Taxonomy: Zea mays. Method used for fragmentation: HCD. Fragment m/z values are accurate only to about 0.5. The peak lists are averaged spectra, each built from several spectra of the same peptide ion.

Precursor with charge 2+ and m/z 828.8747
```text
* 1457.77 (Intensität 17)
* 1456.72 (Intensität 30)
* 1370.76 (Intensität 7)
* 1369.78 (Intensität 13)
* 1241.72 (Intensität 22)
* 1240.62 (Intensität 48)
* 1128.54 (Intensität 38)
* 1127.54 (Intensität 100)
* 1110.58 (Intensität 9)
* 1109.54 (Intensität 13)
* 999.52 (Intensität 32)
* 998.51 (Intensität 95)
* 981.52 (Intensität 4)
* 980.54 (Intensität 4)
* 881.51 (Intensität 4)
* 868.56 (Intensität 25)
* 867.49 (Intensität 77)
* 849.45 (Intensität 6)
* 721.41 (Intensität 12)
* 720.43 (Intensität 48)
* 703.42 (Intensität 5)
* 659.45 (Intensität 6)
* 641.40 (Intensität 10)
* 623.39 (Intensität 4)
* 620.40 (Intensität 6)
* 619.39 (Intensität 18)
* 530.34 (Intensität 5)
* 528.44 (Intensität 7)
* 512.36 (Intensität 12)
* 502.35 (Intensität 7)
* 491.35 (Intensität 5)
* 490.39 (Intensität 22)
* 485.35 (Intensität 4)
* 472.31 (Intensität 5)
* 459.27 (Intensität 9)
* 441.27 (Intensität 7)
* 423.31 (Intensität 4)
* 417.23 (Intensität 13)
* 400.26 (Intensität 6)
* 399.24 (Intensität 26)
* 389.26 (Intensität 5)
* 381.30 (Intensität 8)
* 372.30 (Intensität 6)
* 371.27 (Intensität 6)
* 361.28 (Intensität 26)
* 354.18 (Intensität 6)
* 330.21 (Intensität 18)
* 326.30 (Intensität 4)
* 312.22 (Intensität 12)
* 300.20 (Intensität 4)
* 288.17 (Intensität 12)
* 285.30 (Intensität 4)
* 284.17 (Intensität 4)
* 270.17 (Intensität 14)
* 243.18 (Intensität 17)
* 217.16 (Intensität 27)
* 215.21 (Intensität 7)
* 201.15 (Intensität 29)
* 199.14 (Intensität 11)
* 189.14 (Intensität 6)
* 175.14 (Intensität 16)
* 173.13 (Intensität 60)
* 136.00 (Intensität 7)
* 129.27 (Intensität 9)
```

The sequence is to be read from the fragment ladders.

Neutral mass 1655.735 Da (precursor m/z 828.8747, 2+).

y-ion series, C-terminus onward, starting at 19.018 (water plus a proton):
y1 175.14: +156.12 = R
y(n) 361.28: +186.14 = perhaps W, or A + D, or E + G, or S + V (order unknown)
y(n) 490.39: +129.11 = E
y(n) 619.39: +129.00 = E
y(n) 720.43: +101.04 = T
y(n) 867.49: +147.06 = F
y(n) 998.51: +131.02 = M
y(n) 1127.54: +129.03 = E
y(n) 1240.62: +113.08 = L/I
y(n) 1369.78: +129.16 = E
y(n) 1456.72: +86.94 = S
Step from the final y ion to the whole peptide (MH+): 200.02 = perhaps A + E, or C + P, or L/I + S, or T + V (order unknown)

b series, read from the N-terminus, beginning at a proton (1.007):
b2 201.15: +200.14 = perhaps A + E, or C + P, or L/I + S, or T + V (order unknown)
b3 288.17: +87.02 = S
b4 417.23: +129.06 = E
b5 530.34: +113.11 = L/I
b6 659.45: +129.11 = E

Sequence with mass gaps: (200.14 Da)SELEMFTEE(186.14 Da)R. Read L as L or I.

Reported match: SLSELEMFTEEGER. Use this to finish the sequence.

- SL: calculated 200.116, observed 200.14
- GE: calculated 186.064, observed 186.14
Total: 1655.735 Da calculated, 1655.735 Da from the precursor.

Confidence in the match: firm, 99%
Fragment assignments: y1 (175.14), y3 (361.28), y4 (490.39), y5 (619.39), y6 (720.43), y7 (867.49), y8 (998.51), y9 (1127.54), y10 (1240.62), y11 (1369.78), y12 (1456.72), b2 (201.15), b3 (288.17), b4 (417.23), b5 (530.34), b6 (659.45), y4-H2O (472.31), y6-NH3 (703.42), y7-H2O (849.45), y8-H2O (980.54), y8-NH3 (981.52), y9-H2O (1109.54), b3-H2O (270.17), b4-H2O (399.24), b5-H2O (512.36), b6-H2O (641.40), a2 (173.13), a4 (389.26), a5 (502.35), y4+i (491.35), y5+i (620.40), y6+i (721.41), y7+i (868.56), y8+i (999.52), y9-H2O+i (1110.58), y9+i (1128.54), y10+i (1241.72), y11+i (1370.76), y12+i (1457.77)